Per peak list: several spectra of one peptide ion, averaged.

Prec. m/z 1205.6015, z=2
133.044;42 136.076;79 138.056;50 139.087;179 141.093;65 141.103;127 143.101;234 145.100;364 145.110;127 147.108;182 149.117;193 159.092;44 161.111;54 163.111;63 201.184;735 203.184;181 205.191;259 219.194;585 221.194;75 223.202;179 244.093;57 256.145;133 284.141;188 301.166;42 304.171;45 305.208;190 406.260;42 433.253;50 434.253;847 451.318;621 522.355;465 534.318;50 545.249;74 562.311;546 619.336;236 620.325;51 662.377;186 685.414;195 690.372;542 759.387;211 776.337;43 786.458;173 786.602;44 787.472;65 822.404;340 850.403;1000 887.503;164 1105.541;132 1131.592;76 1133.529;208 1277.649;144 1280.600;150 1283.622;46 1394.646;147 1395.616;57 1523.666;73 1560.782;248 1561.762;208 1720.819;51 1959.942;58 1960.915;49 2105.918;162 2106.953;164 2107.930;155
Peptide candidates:
* [iTRAQ8plex]-EQGAC[Carbamidomethyl]PWFNETTYAK[iTRAQ8plex], 0.99
Calculated mass: 2409.1885 Da; Bonds covered: 13 of 14; Residues whose order the peaks leave open: P6-W7
What each peak is: 133.044: immonium C(cam); 136.076: immonium Y; 159.092: immonium W; 244.093: NE internal; 256.145: PW-CO internal; 284.141: PW internal; 305.208: cleaved tag; 406.260: a1+; 434.253: b1+; 451.318: y1+; 522.355: y2+; 534.318: a2+; 545.249: PWFN internal; 562.311: b2+; 619.336: b3+; 662.377: a4+; 685.414: y3+; 690.372: b4+; 786.458: y4+; 787.472: y4+ 13C; 822.404: a5+; 850.403: b5+; 887.503: y5+; 1105.541: a7+; 1133.529: b7+; 1277.649: y8+; 1280.600: b8+; 1394.646: b9+; 1523.666: b10+; 1560.782: y10+; 1561.762: y10+ 13C; 1720.819: y11+

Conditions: Sample: Escherichia coli. The data were collected using HCD fragmentation.